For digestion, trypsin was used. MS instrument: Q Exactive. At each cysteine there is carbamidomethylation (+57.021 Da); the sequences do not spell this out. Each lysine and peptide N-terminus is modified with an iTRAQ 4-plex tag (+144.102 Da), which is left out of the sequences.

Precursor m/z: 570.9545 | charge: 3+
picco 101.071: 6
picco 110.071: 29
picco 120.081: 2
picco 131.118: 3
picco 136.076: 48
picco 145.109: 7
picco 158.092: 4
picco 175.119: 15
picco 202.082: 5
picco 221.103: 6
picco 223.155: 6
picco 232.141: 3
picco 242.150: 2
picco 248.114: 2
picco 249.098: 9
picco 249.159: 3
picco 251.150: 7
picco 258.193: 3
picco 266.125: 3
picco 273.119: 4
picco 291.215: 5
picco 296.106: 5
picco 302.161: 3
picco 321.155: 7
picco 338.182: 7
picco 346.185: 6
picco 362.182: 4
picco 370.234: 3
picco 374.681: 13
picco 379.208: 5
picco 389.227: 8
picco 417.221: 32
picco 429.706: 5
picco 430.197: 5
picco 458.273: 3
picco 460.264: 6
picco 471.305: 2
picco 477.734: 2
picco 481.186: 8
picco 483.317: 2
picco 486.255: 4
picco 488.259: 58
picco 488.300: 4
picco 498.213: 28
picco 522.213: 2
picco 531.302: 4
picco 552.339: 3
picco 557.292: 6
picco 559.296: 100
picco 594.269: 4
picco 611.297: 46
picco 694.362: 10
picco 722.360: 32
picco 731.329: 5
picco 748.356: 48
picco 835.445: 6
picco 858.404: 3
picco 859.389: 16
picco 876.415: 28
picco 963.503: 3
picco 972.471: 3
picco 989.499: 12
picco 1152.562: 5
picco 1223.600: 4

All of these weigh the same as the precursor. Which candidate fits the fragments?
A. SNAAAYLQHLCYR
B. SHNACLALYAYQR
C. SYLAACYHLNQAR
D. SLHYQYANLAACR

A (SNAAAYLQHLCYR). b and y ions with a match: 18 for A, 2 for B, 4 for C and 2 for D.

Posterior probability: 0.99
Identified fragments: 559.296 b5, 488.259 b4, 136.076 imm Y, 748.356 y5, 611.297 y4, 417.221 b3, 722.360 b6, 110.071 imm H, 876.415 y6, 498.213 y3, 859.389 y6-NH3, 175.119 y1, 374.681 y5++, 989.499 y7, 694.362 a6, 481.186 y3-NH3, 389.227 a3, 145.109 whole tag, 251.150 internal HL, 338.182 y2, 321.155 y2-NH3, 101.071 imm Q, 346.185 b2, 223.155 internal HL-CO, 835.445 b7, 460.264 a4, 379.208 internal LQH, 731.329 y5-NH3, 1152.562 y8, 430.197 y6-NH3++, 158.092 y1-NH3, 531.302 a5, 1223.600 y9, 594.269 y4-NH3, 963.503 b8, 232.141 b1, 266.125 internal QH, 972.471 y7-NH3, 242.150 internal LQ